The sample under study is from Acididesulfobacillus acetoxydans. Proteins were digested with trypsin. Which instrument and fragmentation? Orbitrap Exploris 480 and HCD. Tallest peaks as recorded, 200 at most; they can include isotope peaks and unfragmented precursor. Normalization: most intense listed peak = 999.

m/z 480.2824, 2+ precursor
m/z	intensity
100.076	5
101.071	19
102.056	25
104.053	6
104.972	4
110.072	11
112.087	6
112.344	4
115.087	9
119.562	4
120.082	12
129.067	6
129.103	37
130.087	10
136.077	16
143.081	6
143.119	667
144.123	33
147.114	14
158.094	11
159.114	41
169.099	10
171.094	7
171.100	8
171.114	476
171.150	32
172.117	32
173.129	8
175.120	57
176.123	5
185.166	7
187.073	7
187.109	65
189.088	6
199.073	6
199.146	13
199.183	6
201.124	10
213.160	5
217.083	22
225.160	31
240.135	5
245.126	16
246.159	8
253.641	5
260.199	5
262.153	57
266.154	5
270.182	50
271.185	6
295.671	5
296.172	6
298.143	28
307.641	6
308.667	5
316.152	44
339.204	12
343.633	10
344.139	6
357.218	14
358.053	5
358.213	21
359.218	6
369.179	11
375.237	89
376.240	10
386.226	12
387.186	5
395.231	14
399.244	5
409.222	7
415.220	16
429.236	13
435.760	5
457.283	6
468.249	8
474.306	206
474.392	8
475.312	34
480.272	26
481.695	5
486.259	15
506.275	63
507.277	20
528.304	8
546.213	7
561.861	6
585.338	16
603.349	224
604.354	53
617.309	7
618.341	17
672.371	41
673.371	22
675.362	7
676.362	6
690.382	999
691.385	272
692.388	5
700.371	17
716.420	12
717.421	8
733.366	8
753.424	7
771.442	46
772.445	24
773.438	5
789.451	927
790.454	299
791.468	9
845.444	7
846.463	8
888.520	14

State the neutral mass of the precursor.
By the relation M = (m/z − 1.00728) × 2, M is 958.550 Da.

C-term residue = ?
R = arginine.

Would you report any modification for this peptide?
Modifications to report: none.

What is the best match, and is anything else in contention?
AVVSEVLSR
Conf.: firm

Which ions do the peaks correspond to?
690.382 (y6); 789.451 (y7); 143.119 (a2); 171.114 (b2); 790.454 (y7 isotope); 691.385 (y6 isotope); 603.349 (y5); 474.306 (y4); 375.237 (y3); 187.109 (int VS); 262.153 (y2); 175.120 (y1); 604.354 (y5 isotope); 270.182 (b3); 771.442 (y7-H2O); 316.152 (int VSE); 672.371 (y6-H2O); 159.114 (int VS-CO); 475.312 (y4 isotope); 144.123 (a2 isotope); 171.150 (int VV-CO); 172.117 (b2 isotope); 298.143 (int VSE-H2O); 102.056 (imm E); 772.445 (y7-H2O isotope); 673.371 (y6-H2O isotope); 217.083 (int SE); 358.213 (y3-NH3); 245.126 (y2-NH3); 585.338 (y5-H2O); 415.220 (int VVSE); 486.259 (b5); 357.218 (b4); 395.231 (y7++); 888.520 (y8); 429.236 (int SEVL); 199.146 (int VV); 386.226 (y7-H2O++); 339.204 (b4-H2O); 158.094 (y1-NH3); 201.124 (int LS); 169.099 (int VS-H2O); 376.240 (y3 isotope); 173.129 (int LS-CO); 468.249 (b5-H2O); 185.166 (int VL-CO); 199.073 (int SE-H2O); 189.088 (int SE-CO); 271.185 (b3 isotope); 112.087 (imm R-NH3); 457.283 (y4-NH3); 359.218 (y3-NH3 isotope); 692.388 (y6 2nd isotope); 213.160 (int VL); 435.760 (y8-H2O++); 176.123 (y1 isotope)

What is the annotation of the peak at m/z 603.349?
m/z 603.349: y5, the last 5 residues (EVLSR), charge 1+.

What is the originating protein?
BON domain protein (DEACI_2082, A0A8S0Y300), residues 210 to 218.